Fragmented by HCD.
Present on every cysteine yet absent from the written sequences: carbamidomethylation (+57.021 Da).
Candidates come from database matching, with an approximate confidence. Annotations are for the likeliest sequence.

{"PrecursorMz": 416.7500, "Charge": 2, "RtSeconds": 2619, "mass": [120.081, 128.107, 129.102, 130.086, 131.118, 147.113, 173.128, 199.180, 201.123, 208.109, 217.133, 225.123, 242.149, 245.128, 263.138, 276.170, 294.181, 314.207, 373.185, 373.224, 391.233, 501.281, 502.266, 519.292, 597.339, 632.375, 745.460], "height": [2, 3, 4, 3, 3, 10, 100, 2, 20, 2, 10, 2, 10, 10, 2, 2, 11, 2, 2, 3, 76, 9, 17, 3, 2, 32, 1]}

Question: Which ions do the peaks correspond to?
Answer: 120.08: imm F | 129.10: y_1-H2O | 130.09: y_1-NH3 | 147.11: y_1 | 173.13: a_2 | 201.12: b_2 | 217.13: int(PF-CO) | 242.15: int(LQ) | 245.13: int(PF) | 276.17: y_2-H2O | 294.18: y_2 | 314.21: b_3 | 373.19: int(QPF) | 373.22: y_3-H2O | 391.23: y_3 | 501.28: y_4-H2O | 502.27: y_4-NH3 | 519.29: y_4 | 632.38: y_5 | 745.46: y_6

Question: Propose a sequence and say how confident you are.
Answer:
* SLLQPFK [0.99]

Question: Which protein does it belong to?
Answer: NAD kinase (NADK, O95544), residues 117 to 123.